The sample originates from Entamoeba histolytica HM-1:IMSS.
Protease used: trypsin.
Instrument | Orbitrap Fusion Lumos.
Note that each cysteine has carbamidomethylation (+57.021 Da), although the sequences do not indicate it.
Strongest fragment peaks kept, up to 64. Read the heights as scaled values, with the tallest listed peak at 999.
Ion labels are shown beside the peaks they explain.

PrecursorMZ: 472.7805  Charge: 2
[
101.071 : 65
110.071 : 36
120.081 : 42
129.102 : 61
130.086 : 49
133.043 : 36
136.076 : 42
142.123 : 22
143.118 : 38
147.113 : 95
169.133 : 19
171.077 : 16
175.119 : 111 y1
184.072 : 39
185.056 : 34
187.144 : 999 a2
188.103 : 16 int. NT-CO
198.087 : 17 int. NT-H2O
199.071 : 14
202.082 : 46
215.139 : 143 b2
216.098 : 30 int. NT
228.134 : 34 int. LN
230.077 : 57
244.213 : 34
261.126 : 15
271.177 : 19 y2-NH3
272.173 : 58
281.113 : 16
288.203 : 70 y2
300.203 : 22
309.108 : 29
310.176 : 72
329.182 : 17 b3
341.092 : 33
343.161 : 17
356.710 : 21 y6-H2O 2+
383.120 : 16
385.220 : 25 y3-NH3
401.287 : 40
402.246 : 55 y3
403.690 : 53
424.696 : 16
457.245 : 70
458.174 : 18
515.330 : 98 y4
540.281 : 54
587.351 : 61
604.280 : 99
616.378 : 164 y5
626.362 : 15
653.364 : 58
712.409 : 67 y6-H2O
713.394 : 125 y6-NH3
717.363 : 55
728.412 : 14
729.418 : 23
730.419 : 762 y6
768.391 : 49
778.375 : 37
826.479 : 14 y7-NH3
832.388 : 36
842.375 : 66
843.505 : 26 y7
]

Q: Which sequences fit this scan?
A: {"TLNTLNLR": "high"}
Another precursor seems to contribute: NDLM[Oxidation]FYK (2+, m/z 473.72): y1 (147.113); b2 (230.077); y2 (310.176); b3 (343.161); y3 (457.245); y4 (604.280); y5 (717.363); y6 (832.388)